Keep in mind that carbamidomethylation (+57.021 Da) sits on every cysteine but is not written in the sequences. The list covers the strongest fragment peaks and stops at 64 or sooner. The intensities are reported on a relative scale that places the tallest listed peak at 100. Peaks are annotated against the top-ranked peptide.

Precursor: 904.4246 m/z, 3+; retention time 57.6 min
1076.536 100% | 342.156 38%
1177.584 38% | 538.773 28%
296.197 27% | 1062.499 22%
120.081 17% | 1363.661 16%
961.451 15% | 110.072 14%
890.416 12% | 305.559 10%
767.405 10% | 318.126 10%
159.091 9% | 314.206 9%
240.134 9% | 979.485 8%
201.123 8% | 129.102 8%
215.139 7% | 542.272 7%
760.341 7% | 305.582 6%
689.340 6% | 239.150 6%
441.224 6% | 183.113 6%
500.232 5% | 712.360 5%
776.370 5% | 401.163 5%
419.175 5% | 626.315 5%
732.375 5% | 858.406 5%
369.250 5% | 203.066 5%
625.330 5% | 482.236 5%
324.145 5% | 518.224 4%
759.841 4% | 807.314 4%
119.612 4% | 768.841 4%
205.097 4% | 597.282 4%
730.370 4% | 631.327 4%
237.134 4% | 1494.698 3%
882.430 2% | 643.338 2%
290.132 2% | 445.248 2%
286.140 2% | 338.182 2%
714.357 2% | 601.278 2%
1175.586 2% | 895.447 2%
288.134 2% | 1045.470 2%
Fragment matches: 205.097 y1+ | 342.156 y2+ | 441.224 y3+ | 542.272 y4+ | 689.340 y5+ | 776.370 y6+ | 890.416 y7+ | 961.451 y8+ | 1062.499 y9+ | 1175.586 y10+ | 643.338 b6+ | 730.370 b7+ | 768.841 b15++ | 324.145 y2-H2O+ | 1045.470 y9-NH3+ | 239.150 b2-H2O+ | 240.134 b2-NH3+ | 120.081 b2-H2O++ | 625.330 b6-H2O+ | 626.315 b6-NH3+ | 712.360 b7-H2O+ | 759.841 b15-H2O++ | 286.140 internal-GLD | 338.182 internal-TVH | 401.163 internal-DSPT | 518.224 internal-PTGFD | 110.072 imm(H) | 159.091 imm(W) | 760.341 b15-H2O++ isotope
Top hit: QKTGLDSPTGFDSSDITANSFTVHW [near certain]
Monoisotopic mass: 2710.2511 Da
Matched intensity: 39%
Cleavages seen: 12 of 24
Protein match: Fibronectin (Fn1, P11276)
Location: 1444-1468
Taxon: Mus musculus
Neutral mass: 2710.252 Da
Residues the ladder does not order: Q1-D6, P8-D15

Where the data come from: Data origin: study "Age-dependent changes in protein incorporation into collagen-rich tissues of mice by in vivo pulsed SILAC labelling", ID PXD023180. The sample was obtained from Mus musculus. Conditions of this sample: treatment: pulsed SILAC heavy lysine diet. Enzyme: trypsin. Dissociation method: HCD.